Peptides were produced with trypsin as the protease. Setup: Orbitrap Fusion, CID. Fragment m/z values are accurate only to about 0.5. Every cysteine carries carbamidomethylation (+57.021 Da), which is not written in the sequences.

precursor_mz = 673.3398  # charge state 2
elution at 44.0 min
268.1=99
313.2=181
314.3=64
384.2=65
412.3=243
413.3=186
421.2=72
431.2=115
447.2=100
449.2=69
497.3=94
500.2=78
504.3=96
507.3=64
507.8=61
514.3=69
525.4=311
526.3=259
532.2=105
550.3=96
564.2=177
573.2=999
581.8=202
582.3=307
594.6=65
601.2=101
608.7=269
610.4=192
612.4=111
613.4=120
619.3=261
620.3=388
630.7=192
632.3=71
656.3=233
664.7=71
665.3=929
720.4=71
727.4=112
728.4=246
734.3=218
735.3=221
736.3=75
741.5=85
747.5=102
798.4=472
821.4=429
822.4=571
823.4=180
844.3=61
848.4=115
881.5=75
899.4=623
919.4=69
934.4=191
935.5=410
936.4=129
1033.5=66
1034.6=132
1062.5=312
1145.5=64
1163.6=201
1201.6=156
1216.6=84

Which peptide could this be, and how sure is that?
LAQVISDPQCSK, secure, 99%

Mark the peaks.
619.3,y5
734.3,y6
821.4,y7
934.4,y8
1033.5,y9
581.8,y10²⁺
313.2,b3
412.3,b4
525.4,b5
612.4,b6
727.4,b7
504.3,y4-H2O
507.3,b5-H2O
384.2,a4
497.3,a5
665.3,prec-NH3²⁺

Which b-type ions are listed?
b3, b4, b5, b6 and b7.

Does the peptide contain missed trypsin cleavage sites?
Zero missed sites.

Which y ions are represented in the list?
y5, y6, y7, y8, y9 and y10.